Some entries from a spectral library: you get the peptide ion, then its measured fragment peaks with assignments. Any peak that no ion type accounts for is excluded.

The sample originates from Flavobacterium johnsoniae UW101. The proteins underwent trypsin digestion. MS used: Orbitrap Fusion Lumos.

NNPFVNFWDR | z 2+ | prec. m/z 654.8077
BEGIN PEAKS
120.080 | 11 [immonium F]
159.092 | 6 [immonium W]
175.118 | 32 [y1]
201.098 | 7 [a2]
212.066 | 29 [b2-17]
217.133 | 39 [internal PF-28]
229.092 | 22 [b2]
245.128 | 27 [internal PF]
290.145 | 7 [y2]
309.119 | 13 [b3-17]
344.196 | 8 [internal PFV]
456.186 | 8 [b4-17]
476.225 | 11 [y3]
540.766 | 14 [y8^2]
623.292 | 18 [y4]
720.306 | 8 [y5-17]
737.335 | 64 [y5]
819.374 | 5 [y6-17]
836.403 | 65 [y6]
983.471 | 45 [y7]
1063.500 | 6 [y8-17]
1080.522 | 100 [y8]
END PEAKS
Certainty: high, 99%

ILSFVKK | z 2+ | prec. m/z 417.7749
BEGIN PEAKS
120.080 | 16 [immonium F]
129.102 | 85 [y1-18]
199.180 | 100 [a2]
227.174 | 16 [b2]
235.107 | 24 [internal SF]
257.197 | 15 [y2-18]
275.207 | 48 [y2]
374.275 | 21 [y3]
521.344 | 13 [y4]
608.375 | 69 [y5]
721.456 | 23 [y6]
END PEAKS
Certainty: high, 98%

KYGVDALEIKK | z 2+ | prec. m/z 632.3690
BEGIN PEAKS
129.102 | 100 [y1-18]
130.086 | 11 [y1-17]
136.075 | 12 [immonium Y]
147.113 | 20 [y1]
242.186 | 12 [internal IK]
275.208 | 14 [y2]
292.166 | 11 [b2]
343.161 | 12 [internal GVDA]
388.292 | 9 [y3]
429.198 | 8 [internal DALE]
517.336 | 9 [y4]
623.363 | 9 [p-18^2]
623.861 | 10 [p-17^2]
701.459 | 8 [y6]
747.410 | 7 [b7]
816.482 | 16 [y7]
876.444 | 23 [b8]
972.573 | 70 [y9]
989.529 | 18 [b9]
1117.622 | 10 [b10]
1135.634 | 49 [y10]
END PEAKS
Certainty: high, 99%

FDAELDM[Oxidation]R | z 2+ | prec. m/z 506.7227
BEGIN PEAKS
120.080 | 100 [immonium F]
159.076 | 3 [internal DA-28]
173.092 | 6 [internal AE-28]
175.118 | 5 [y1]
187.070 | 4 [internal DA]
201.086 | 8 [internal AE]
235.107 | 37 [a2]
258.155 | 32 [y2-64]
263.102 | 49 [b2]
275.635 | 1 [y4^2]
316.112 | 3 [internal DAE]
322.154 | 31 [y2]
334.139 | 8 [b3]
373.182 | 7 [y3-64]
437.180 | 10 [y3]
445.169 | 2 [b4-18]
463.180 | 3 [b4]
486.266 | 17 [y4-64]
550.264 | 24 [y4]
615.308 | 20 [y5-64]
661.298 | 2 [y5-18]
679.306 | 16 [y5]
686.344 | 53 [y6-64]
750.342 | 34 [y6]
801.370 | 33 [y7-64]
847.351 | 2 [y7-18]
865.368 | 22 [y7]
END PEAKS
Certainty: high, 99%